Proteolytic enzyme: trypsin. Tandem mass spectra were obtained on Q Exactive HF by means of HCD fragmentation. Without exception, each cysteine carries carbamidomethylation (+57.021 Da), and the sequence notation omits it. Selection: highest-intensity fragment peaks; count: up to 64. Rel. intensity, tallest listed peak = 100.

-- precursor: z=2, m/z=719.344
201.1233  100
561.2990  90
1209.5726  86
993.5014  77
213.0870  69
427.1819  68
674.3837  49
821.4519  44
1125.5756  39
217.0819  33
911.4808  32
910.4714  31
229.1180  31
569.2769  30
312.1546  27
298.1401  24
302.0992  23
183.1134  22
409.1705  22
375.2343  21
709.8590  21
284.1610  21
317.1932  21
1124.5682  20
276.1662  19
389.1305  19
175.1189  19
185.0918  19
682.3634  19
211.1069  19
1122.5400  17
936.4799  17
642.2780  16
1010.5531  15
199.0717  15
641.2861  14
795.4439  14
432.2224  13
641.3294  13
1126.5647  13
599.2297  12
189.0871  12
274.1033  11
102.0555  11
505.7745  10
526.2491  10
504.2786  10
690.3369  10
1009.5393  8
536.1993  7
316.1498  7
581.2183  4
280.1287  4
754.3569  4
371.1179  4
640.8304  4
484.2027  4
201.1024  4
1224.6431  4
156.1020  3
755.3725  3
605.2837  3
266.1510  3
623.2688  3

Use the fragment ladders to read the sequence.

Precursor m/z = 719.344, charge = 2+, neutral mass = 1436.673 Da.

From the C-terminus, the y series, with water plus one proton (19.018) as its origin:
y1 175.1189: +156.1011 = R
y2 276.1662: +101.0473 = T
y3 375.2343: +99.0681 = V
y4 504.2786: +129.0443 = E
y5 561.2990: +57.0204 = G
y6 674.3837: +113.0847 = L/I
y7 821.4519: +147.0682 = F
y8 936.4799: +115.0280 = D
y9 993.5014: +57.0215 = G
y10 1122.5400: +129.0386 = E
y11 1209.5726: +87.0326 = S
The whole peptide (MH+) lies 228.11 above the last y ion, matching a gap (could be D + L/I, or E + V, or M + P, in either order)

Stepping through the b ions from the N-terminus, beginning from a proton (1.007):
b2 229.1180: +228.1107 = a gap (could be D + L/I, or E + V, or M + P, in either order)
b3 316.1498: +87.0318 = S

Result: [228.1107]SEGDFLGEVTR, incomplete where a mass is shown. I and L are not distinguished.

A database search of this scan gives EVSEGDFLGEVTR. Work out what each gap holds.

The gap of 228.1107 is EV, calculated 228.111.
Calculated mass 1436.678 Da; observed 1436.673 Da.

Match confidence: near certain, 99%
What each peak is: 201.1233 (a2); 561.2990 (y5); 1209.5726 (y11); 993.5014 (y9); 427.1819 (b4-H2O); 674.3837 (y6); 821.4519 (y7); 217.0819 (int. SE); 229.1180 (b2); 298.1401 (b3-H2O); 302.0992 (int. EGD); 375.2343 (y3); 276.1662 (y2); 389.1305 (int. SEGD); 175.1189 (y1); 211.1069 (b2-H2O); 1122.5400 (y10); 936.4799 (y8); 199.0717 (int. SE-H2O); 599.2297 (b6-H2O); 189.0871 (int. SE-CO); 274.1033 (int. SEG); 102.0555 (a1); 504.2786 (y4); 316.1498 (b3); 484.2027 (b5-H2O)